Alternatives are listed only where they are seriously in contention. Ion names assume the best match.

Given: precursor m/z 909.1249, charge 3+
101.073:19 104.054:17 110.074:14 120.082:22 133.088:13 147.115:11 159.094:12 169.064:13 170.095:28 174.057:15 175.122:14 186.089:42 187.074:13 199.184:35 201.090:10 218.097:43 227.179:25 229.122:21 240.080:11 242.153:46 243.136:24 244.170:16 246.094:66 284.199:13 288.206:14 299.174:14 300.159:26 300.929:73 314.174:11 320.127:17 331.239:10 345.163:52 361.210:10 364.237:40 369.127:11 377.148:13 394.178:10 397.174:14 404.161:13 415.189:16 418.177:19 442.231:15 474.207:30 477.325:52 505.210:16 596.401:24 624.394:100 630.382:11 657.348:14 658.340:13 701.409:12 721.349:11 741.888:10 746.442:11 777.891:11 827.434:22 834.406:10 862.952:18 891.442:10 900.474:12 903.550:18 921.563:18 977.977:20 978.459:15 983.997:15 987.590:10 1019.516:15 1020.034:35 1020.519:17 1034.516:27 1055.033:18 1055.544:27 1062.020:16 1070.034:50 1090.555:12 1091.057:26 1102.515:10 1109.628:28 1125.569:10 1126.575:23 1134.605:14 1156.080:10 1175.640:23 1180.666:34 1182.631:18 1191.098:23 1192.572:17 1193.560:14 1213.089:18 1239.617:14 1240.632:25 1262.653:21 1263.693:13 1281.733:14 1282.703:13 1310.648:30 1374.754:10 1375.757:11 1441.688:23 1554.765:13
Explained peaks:
  104.054 Imm-M
  110.074 Imm-H
  175.122 y1
  218.097 a2
  246.094 b2
  284.199 int AVI
  288.206 y2
  300.159 int ALD
  314.174 y5-NH3(2+)
  345.163 b3
  474.207 b4
  721.349 y13(2+)
  777.891 y14(2+)
  827.434 y15(2+)
  862.952 y16(2+)
  977.977 y18(2+)
  1034.516 y19(2+)
  1070.034 y20(2+)
  1125.569 y10
  1126.575 y21(2+)
  1191.098 y22(2+)
  1239.617 y11
  1240.632 y23(2+)
  1310.648 y12
  1441.688 y13
  1554.765 y14
Sequences that fit:
1. NMVEIALDDAVIMANGGHTENEILR (confident)
PTMs: none | Error: +11.6 ppm | Matched intensity: 30% | Cleavages seen: 15 of 24 | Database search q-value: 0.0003 | Neutral mass: 2724.353 Da | Residues the ladder does not order: N1-M2, G16-I23

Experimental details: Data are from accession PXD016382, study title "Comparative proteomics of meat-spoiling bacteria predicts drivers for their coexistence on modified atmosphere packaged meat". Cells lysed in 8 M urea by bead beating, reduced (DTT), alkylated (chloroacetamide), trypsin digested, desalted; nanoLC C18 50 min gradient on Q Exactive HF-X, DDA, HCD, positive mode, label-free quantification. Digestion was done with trypsin. Recorded with HCD fragmentation (instrument: Q Exactive HF-X).